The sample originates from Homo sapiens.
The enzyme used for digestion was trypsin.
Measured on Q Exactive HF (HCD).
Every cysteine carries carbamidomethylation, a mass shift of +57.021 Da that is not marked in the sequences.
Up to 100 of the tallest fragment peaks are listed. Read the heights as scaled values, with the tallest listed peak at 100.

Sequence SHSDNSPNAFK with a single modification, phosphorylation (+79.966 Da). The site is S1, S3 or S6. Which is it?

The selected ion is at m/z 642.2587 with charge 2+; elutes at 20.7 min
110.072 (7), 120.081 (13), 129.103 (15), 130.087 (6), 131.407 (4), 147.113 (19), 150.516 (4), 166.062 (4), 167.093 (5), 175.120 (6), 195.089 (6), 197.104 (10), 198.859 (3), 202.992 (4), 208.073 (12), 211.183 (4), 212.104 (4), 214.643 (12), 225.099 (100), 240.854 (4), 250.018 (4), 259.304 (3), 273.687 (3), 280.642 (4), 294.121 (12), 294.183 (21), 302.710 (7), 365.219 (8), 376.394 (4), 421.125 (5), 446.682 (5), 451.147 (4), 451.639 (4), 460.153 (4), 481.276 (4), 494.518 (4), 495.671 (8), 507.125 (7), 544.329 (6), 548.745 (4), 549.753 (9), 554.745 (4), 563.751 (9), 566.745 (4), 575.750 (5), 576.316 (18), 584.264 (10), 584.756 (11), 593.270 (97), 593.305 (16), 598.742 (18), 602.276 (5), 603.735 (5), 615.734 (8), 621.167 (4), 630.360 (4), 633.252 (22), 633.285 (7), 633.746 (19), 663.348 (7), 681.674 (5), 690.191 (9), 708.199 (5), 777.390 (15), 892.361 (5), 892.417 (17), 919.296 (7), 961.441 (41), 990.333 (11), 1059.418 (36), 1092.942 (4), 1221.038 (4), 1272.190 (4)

The peptide is SHS[+79.9663]DNSPNAFK, with the modification on S3. The evidence from b2 at 225.099, y10²⁺ at 598.742 and y9 at 1059.418 fits S3 and not S1. b4 at 507.125, y7 at 777.390 and y8 at 892.417: consistent with S3, not with S6.

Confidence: very high, 99%
Peak annotations:
m/z 147.11: y1
m/z 294.18: y2
m/z 365.22: y3
m/z 576.32: y5
m/z 663.35: y6
m/z 777.39: y7
m/z 892.42: y8
m/z 1059.42: y9
m/z 598.74: y10²⁺
m/z 225.10: b2
m/z 507.13: b4
m/z 621.17: b5
m/z 708.20: b6
m/z 919.30: b8
m/z 460.15: b8²⁺
m/z 990.33: b9
m/z 495.67: b9²⁺
m/z 129.10: y1-H2O
m/z 130.09: y1-NH3
m/z 961.44: y9-H3PO4
m/z 549.75: y10-H3PO4²⁺
m/z 294.12: b3-H3PO4
m/z 690.19: b6-H2O
m/z 451.15: b8-H2O²⁺
m/z 451.64: b8-NH3²⁺
m/z 892.36: b9-H3PO4
m/z 446.68: b9-H3PO4²⁺
m/z 197.10: a2
m/z 593.27: parent-H3PO4²⁺
m/z 633.25: parent-H2O²⁺
m/z 633.75: parent-NH3²⁺
m/z 212.10: int. PN
m/z 110.07: imm. H
m/z 120.08: imm. F